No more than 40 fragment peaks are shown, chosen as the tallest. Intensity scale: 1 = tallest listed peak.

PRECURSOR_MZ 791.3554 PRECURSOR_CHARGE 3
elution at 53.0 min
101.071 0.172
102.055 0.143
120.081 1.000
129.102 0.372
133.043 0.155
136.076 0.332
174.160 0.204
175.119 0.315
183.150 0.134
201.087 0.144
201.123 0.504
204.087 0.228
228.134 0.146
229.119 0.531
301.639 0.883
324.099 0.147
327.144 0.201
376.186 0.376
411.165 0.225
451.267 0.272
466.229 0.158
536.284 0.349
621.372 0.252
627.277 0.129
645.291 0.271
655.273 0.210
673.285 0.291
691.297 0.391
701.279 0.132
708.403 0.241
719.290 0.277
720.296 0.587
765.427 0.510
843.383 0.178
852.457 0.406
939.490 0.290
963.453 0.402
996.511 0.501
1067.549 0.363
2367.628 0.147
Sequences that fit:
#1 DLFYQYC(+57.02)DAEAGSSGSGIYIR (prob. 99%)
Modified residues: carbamidomethylation on C7
Calculated monoisotopic mass: 2371.0427 Da
Error: +0.7 ppm
Bond coverage: 11 of 20
Neutral mass: 2371.044 Da
Peaks accounted for: 175.119 y1, 451.267 y3, 621.372 y5, 708.403 y6, 765.427 y7, 852.457 y8, 939.490 y9, 996.511 y10, 1067.549 y11, 229.119 b2, 376.186 b3, 201.123 a2, 201.087 AE internal, 324.099 YC(+57.02) internal, 101.071 immonium Q, 102.055 immonium E, 120.081 immonium F, 133.043 immonium C(cam), 136.076 immonium Y

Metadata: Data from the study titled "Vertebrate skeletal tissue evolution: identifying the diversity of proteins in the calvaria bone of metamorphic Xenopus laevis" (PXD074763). The material is from Xenopus laevis. Experimental condition: material: calvaria bone (frontoparietal); time: stage NF60 (metamorphic tadpole). Proteins were cut into peptides with trypsin. Recorded with HCD fragmentation (instrument: Q Exactive HF-X).